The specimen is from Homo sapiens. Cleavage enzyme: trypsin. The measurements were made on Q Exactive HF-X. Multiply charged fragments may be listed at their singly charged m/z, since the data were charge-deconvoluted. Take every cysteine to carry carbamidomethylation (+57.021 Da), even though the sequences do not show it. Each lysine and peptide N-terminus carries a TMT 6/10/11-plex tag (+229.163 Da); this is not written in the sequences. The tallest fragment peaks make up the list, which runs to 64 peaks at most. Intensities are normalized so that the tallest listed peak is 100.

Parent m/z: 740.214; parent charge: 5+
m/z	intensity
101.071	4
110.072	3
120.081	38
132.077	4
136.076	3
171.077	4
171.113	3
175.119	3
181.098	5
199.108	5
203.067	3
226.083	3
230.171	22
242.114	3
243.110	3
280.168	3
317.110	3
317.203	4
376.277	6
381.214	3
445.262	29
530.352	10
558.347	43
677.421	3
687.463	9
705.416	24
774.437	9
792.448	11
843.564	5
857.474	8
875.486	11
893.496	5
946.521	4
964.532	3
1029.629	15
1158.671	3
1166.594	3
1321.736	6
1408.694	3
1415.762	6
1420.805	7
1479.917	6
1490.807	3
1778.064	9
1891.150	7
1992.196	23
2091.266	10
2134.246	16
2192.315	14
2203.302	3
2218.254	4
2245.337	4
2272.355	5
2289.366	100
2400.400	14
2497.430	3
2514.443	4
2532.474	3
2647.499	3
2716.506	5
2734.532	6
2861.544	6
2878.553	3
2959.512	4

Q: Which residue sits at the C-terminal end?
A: Lysine [K].

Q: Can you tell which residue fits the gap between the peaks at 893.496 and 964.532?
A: Here the gap is 71.036, a match for alanine (A) with its residue mass of 71.037.

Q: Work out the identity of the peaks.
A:
- imm Q, 101.071
- imm F, 120.081
- imm Y, 136.076
- internal PT-28, 171.113
- internal PT-18, 181.098
- internal PT, 199.108
- internal SD, 203.067
- intact tag, 230.171
- internal NQ, 243.110
- internal SDN, 317.110
- b1, 317.203
- y1, 376.277
- b2, 445.262
- a3, 530.352
- b3, 558.347
- a4, 677.421
- y4, 687.463
- b4, 705.416
- b5-18, 774.437
- b5, 792.448
- y5, 843.564
- b6-18, 875.486
- b6, 893.496
- b7-18, 946.521
- b7, 964.532
- y7, 1029.629
- y8, 1158.671
- b9, 1166.594
- y9, 1321.736
- b11, 1408.694
- y10, 1420.805
- y11, 1778.064
- y12, 1891.150
- y13, 1992.196
- y14, 2091.266
- y15, 2192.315
- y16-17, 2272.355
- y16, 2289.366
- y17-17, 2400.400
- y18-17, 2514.443
- y20-17, 2716.506

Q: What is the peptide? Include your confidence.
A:
1) SQIFSTASDNQPTVTIKVYEGERPLTK	0.99

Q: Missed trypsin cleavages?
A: 1, located after K17.

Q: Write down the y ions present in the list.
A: y1, y4, y5, y7, y8, y9, y10, y11, y12, y13, y14, y15 and y16.

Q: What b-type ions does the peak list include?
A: b1, b2, b3, b4, b5, b6, b7, b9 and b11.

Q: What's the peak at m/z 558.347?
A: The peak at m/z 558.347 is assigned to b3, which represents the first 3 residues (SQI), charge 1+.